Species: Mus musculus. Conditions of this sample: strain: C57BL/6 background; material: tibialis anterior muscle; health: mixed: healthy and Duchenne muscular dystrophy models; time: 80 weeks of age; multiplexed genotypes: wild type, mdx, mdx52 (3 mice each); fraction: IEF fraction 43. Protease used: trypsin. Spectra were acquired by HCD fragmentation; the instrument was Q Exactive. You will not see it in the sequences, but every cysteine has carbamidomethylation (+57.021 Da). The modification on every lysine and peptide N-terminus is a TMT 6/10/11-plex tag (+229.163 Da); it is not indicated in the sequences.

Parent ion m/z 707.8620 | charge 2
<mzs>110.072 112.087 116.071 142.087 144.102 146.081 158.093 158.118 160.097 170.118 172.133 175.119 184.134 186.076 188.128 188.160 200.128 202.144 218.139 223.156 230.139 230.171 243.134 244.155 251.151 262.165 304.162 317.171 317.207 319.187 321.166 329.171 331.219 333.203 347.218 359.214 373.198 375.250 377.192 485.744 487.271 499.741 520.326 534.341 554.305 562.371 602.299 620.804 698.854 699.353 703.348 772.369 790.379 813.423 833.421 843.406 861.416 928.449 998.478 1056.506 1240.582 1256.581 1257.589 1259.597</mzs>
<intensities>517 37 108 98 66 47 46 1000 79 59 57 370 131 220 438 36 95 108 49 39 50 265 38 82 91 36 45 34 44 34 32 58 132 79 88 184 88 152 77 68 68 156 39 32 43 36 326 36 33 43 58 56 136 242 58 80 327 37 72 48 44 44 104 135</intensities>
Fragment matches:
* 175.12 = y1
* 304.16 = y2
* 554.31 = y4
* 813.42 = y7
* 928.45 = y8
* 1056.51 = y9
* 359.21 = b1
* 487.27 = b2
* 602.30 = b3
* 703.35 = b4
* 790.38 = b5
* 861.42 = b6
* 998.48 = b7
* 499.74 = b7++
* 620.80 = b9++
* 158.09 = y1-NH3
* 772.37 = b5-H2O
* 843.41 = b6-H2O
* 331.22 = a1
* 833.42 = a6
* 698.85 = precursor-H2O++
* 699.35 = precursor-NH3++
* 223.16 = internal HL-CO
* 243.13 = internal LE
* 251.15 = internal HL
* 110.07 = imm(H)
* 112.09 = imm(R-NH3)
* 230.17 = cleaved tag
Top hit: EQDTSAHLER, confident, 99%
Theoretical neutral mass: 1413.7051 Da | Precursor error: +3.1 ppm | Matched intensity: 48% | Neutral mass: 1413.709 Da | Stretches of unproven order: none